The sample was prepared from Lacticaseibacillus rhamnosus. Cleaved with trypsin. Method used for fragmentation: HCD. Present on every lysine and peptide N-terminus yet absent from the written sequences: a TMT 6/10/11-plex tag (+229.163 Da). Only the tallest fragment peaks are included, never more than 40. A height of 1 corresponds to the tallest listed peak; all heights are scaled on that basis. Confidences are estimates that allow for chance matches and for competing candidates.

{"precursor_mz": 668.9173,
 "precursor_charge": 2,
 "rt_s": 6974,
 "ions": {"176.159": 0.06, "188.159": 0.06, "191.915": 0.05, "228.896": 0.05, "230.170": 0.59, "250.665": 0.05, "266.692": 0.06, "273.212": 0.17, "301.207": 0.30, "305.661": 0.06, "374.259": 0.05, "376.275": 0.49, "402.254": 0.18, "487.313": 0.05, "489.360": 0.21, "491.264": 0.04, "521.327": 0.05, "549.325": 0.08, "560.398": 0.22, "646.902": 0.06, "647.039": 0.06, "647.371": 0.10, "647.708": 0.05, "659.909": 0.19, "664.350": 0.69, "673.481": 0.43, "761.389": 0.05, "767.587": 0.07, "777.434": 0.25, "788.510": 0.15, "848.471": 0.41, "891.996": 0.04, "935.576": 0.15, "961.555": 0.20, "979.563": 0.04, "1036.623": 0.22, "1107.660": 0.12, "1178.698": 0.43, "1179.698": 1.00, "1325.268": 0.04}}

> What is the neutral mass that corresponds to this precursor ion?
It comes to 1335.820 Da, via (m/z − 1.00728) × 2.

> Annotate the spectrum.
- 230.170: intact tag
- 273.212: a1+
- 301.207: b1+
- 374.259: a2+
- 376.275: y1+
- 402.254: b2+
- 489.360: y2+
- 521.327: a3+
- 549.325: b3+
- 560.398: y3+
- 659.909: p-H2O++
- 664.350: b4+
- 673.481: y4+
- 777.434: b5+
- 788.510: y5+
- 848.471: b6+
- 935.576: y6+
- 961.555: b7+
- 1036.623: y7+

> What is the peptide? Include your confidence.
ATFDLAIK (confidence 0.99)

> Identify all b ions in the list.
b1, b2, b3, b4, b5, b6 and b7.

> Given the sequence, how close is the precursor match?
Theoretical m/z 668.9157; mass error +2.4 ppm.